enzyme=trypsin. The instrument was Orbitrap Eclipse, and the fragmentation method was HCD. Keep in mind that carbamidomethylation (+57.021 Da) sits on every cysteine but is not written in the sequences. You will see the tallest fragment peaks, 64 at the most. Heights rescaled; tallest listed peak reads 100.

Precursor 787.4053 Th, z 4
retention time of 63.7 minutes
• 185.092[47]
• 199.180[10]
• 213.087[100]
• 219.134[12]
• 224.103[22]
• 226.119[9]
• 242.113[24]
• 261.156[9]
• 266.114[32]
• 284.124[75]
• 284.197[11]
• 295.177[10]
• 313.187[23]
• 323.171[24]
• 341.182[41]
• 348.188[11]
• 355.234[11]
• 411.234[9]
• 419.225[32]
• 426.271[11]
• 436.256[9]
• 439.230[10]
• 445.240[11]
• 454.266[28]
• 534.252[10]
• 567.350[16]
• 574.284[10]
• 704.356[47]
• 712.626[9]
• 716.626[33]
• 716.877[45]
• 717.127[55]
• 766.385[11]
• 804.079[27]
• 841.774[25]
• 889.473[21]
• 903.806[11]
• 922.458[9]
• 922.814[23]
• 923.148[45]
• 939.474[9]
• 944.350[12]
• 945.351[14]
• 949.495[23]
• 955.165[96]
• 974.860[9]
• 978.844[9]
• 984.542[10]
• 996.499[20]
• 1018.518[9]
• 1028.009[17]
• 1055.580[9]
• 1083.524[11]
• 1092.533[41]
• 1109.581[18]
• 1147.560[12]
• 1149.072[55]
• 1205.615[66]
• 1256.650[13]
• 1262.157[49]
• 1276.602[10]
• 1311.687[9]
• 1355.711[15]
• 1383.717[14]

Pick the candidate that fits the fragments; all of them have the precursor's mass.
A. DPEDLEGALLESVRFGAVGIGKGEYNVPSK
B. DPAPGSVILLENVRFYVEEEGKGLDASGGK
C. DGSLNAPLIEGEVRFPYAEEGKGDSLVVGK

B. Matched b and y ions: 4 for A, 27 for B and 0 for C.

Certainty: near certain
Peak identities: 185.092 a2; 213.087 b2; 224.103 internal PGS-H2O; 226.119 internal APG; 242.113 internal PGS; 261.156 y3; 266.114 b3-H2O; 284.124 b3; 323.171 internal PAPG; 341.182 internal PGSV; 348.188 y4; 419.225 y5; 445.240 y10 2+; 454.266 internal PGSVI; 534.252 y6; 567.350 internal PGSVIL; 574.284 y12 2+; 704.356 y8; 716.626 y27 4+; 716.877 y27 4+ iso1; 717.127 y27 4+ iso2; 766.385 y21 3+; 804.079 y22 3+; 841.774 y23 3+; 889.473 y10; 903.806 y25 3+; 922.814 y26 3+; 923.148 y26 3+ iso1; 955.165 y27 3+; 978.844 y28 3+; 1018.518 y11; 1028.009 y19 2+; 1083.524 y20-H2O 2+; 1092.533 y20 2+; 1147.560 y12; 1149.072 y21 2+; 1205.615 y22 2+; 1262.157 y23 2+; 1276.602 y13; 1311.687 y24 2+; 1383.717 y26 2+